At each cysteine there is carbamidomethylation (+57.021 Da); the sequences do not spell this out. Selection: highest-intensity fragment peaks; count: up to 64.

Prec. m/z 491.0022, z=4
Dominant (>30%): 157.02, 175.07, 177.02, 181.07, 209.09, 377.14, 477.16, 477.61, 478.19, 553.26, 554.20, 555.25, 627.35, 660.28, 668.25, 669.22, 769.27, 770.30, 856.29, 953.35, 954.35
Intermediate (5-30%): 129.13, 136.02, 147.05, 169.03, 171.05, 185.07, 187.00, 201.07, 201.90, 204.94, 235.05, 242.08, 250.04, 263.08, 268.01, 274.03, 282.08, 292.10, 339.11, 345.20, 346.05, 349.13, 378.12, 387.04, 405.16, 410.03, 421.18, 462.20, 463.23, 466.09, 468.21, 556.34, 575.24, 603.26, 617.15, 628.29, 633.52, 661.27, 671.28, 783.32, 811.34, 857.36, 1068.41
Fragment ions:
mz,ion
175.07,y1 +R
466.09,y3 +YK
553.26,y4 +S
668.25,y5 +N[Deamidated]
769.27,y6 +T
856.29,y7 +S
953.35,y8 +P
477.16,y8++
209.09,b2 +HA
377.14,b4 +PA
603.26,b6 +IL
660.28,b7 +G
157.02,y1-H2O
181.07,a2
349.13,a4
462.20,a5
575.24,a6
136.02,imm Y
378.12,b4 isotope
554.20,y4 isotope
661.27,b7 isotope
857.36,y7 isotope
Top hit: HAPAILGFSNPSTN[Deamidated]SYKR
Match probability: 95%
Lower-ranked matches: none close
Modifications: deamidation on N14; Chemical formula: C87H133N25O27; Calculated monoisotopic mass: 1959.9803 Da; Error: -0.3 ppm; Order taken from the database: H1-A2, P3-A4, F8-N10, Y16-K17

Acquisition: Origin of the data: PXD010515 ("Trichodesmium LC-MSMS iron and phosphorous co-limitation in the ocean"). Sampled organism(s): Trichodesmium erythraeum IMS101. The sample: strain: IMS101. enzyme=trypsin. Mass spectrometer used: Orbitrap Fusion. Fragments were measured at unit resolution, so match them within 0.5 m/z.